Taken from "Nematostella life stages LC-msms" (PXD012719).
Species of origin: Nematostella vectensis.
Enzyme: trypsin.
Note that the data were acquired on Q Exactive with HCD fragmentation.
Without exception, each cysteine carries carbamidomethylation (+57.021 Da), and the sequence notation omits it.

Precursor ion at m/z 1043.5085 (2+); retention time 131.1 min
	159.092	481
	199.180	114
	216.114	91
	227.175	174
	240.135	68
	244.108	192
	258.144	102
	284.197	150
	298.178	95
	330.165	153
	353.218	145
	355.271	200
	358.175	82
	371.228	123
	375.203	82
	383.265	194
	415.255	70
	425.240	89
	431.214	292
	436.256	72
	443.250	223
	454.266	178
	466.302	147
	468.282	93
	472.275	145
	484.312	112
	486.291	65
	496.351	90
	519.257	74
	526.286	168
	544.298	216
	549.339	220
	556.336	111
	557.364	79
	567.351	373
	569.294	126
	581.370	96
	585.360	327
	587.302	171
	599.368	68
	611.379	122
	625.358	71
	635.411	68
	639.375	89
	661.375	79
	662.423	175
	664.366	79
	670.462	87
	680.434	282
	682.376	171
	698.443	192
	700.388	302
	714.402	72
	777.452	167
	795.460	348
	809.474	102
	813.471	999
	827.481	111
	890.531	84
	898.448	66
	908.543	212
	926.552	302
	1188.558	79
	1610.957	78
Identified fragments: 375.203: y(3) +WGL, 519.257: y(5) +SG, 1188.558: y(12), 227.175: b(2) +LI, 443.250: b(4) +SE, 556.336: b(5) +I, 898.448: b(8) +NNN, 425.240: b(4)-H2O, 199.180: a(2), 415.255: a(4), 159.092: Imm-W
ID: LISEINNNPDASGELSGWGL
Certainty: 0.90
PTMs: none
Formula: C90H140N24O33
Calculated monoisotopic mass: 2085.0015 Da
Precursor mass error: +0.5 ppm
Share of listed intensity explained: 15%
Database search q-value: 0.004
Observed mass: 2085.002 Da
Specificity: one end was not made by the enzyme
Residues whose order the peaks leave open: S3-E4, P9-L15, S16-G17, W18-L20